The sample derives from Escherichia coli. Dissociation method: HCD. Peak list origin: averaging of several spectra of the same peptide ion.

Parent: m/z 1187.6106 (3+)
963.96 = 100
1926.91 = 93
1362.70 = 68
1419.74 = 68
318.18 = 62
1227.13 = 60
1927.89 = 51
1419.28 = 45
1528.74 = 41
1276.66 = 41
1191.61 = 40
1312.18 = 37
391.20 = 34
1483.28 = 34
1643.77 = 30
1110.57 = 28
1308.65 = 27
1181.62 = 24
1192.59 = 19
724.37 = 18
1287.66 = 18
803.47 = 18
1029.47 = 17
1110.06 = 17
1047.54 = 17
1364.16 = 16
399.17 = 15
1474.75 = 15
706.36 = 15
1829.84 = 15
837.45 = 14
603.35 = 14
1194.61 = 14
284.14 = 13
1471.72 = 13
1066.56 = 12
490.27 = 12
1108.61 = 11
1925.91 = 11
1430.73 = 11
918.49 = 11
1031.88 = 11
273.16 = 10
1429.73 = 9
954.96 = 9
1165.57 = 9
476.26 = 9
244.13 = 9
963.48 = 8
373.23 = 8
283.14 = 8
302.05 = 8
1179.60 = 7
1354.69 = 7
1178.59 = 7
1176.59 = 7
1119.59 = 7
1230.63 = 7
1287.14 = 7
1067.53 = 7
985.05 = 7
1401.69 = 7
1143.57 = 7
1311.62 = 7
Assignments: 476.26: y7++; 706.36: b7-H2O+; 724.37: b7+; 837.45: b8+; 1066.56: y18++; 1108.61: b11+; 1110.06: y19++; 1110.57: y19++ iso1; 1181.62: p-H2O+++; 1191.61: y20++; 1227.13: y21++; 1276.66: y22++; 1312.18: y23++; 1362.70: y24++; 1429.73: b14+; 1430.73: b14+ iso1; 1474.75: y26-NH3++; 1483.28: y26++
Matches: {"Q(pyro)ALGDKQLTAVAYSYGTQIAALYAERFPYNVR": 0.90}
Formula: C163H246N42O48
Intensity explained: 33%
Backbone bonds with an ion: 10 of 31